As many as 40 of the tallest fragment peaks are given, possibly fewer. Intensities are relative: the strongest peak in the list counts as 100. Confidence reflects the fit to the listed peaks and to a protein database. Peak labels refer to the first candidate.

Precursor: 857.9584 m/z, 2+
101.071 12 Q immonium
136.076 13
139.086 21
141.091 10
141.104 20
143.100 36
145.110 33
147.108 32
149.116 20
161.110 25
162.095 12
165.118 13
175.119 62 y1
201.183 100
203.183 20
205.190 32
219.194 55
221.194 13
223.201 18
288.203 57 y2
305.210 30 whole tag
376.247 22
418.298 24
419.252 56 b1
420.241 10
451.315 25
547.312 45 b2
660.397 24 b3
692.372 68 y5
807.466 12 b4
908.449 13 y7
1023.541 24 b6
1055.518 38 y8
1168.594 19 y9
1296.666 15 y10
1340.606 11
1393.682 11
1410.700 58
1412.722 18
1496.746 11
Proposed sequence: [iTRAQ8plex]-NQIFTDFQEIR
Estimated confidence: 0.99
Next best: n/a
Elemental formula: C70[13C]7H119N20[15N]O23
Mass error: +1.7 ppm
Residues whose order the peaks leave open: T5-D6, F7-E9

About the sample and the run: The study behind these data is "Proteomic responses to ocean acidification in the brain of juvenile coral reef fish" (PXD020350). organism=Acanthochromis polyacanthus. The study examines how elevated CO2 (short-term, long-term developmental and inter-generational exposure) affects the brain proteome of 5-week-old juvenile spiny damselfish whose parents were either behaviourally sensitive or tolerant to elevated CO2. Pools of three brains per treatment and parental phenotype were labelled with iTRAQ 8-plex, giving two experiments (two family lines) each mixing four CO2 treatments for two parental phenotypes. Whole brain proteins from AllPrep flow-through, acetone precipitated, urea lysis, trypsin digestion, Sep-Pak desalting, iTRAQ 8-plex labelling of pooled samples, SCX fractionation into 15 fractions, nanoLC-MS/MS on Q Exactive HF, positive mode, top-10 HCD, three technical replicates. Conditions of this sample: material: whole brain; time: juvenile, 5 weeks old; extract: protein, tryptic peptides, SCX fractionated; mixed channels: control and elevated CO2 (short-term, long-term, inter-generational) for sensitive and tolerant parental phenotypes. Enzymatic digestion was performed using trypsin. Acquisition was done on Q Exactive HF.